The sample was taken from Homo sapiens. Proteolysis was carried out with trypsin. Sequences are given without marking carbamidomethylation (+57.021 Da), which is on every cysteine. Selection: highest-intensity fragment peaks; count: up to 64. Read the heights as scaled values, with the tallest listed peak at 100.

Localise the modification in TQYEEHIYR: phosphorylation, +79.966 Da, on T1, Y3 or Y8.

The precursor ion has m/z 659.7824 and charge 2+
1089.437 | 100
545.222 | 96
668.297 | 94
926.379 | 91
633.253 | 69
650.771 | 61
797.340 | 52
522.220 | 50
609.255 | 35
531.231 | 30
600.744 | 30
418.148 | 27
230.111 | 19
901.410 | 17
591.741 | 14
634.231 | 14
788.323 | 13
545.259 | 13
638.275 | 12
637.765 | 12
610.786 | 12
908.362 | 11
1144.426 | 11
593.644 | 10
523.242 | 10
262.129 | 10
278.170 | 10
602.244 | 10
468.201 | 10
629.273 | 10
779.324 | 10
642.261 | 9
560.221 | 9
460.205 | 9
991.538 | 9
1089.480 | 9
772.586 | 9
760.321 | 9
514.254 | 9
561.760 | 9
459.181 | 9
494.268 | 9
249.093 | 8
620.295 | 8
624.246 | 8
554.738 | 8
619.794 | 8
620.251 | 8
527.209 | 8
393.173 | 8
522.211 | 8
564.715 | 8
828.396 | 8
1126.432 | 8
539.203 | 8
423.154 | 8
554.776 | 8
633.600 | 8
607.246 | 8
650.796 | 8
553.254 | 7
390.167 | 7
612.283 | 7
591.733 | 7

It is Y8, and not Y3, that fits y4 at 668.297, y5 at 797.340 and y6 at 926.379. Supporting ion data: y7++ at 545.222, y4 at 668.297 and y7 at 1089.437. Fit: Y8, not T1. Answer: Y8 (TQYEEHIY(ph)R).

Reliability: very high
Ions assigned: 418.148 [y2], 531.231 [y3], 668.297 [y4], 797.340 [y5], 926.379 [y6], 1089.437 [y7], 545.222 [y7++], 609.255 [y8++], 230.111 [b2], 393.173 [b3], 522.220 [b4], 788.323 [b6], 901.410 [b7], 1144.426 [b8], 779.324 [y5-H2O], 390.167 [y5-H2O++], 908.362 [y6-H2O], 600.744 [y8-NH3++], 633.253 [b5-H2O], 634.231 [b5-NH3], 1126.432 [b8-H2O], 760.321 [a6], 610.786 [parent-H3PO4++], 650.771 [parent-H2O++]